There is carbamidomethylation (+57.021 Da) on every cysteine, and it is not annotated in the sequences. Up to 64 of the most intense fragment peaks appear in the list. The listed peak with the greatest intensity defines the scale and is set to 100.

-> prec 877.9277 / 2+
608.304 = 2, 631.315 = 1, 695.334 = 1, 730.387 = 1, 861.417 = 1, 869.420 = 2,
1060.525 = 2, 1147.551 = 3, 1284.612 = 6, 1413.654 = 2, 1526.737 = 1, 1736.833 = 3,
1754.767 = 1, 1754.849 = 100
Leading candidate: DIIEHSAQMVEQAGAR
Match confidence: almost certain, 99%
Mods: none
Chemical formula: C72H119N23O26S
Calculated mass: 1753.8417 Da
Explained intensity: 97%
Bond coverage: 8 of 15
Protein: Polar localization protein TipN (tipN, A0A0H3C899)
Species: Caulobacter vibrioides
Explained peaks:
1754.849	precursor
1284.612	y12
1147.551	y11
608.304	b5
869.420	precursor-NH3²⁺
1413.654	y13
1060.525	y10
695.334	b6
1526.737	y14
861.417	y8
730.387	y7
631.315	y6

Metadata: The specimen is from Caulobacter vibrioides NA1000. Sample details: strain: NA1000; material: whole cells. Protein digestion was performed with trypsin. MS used: timsTOF Pro.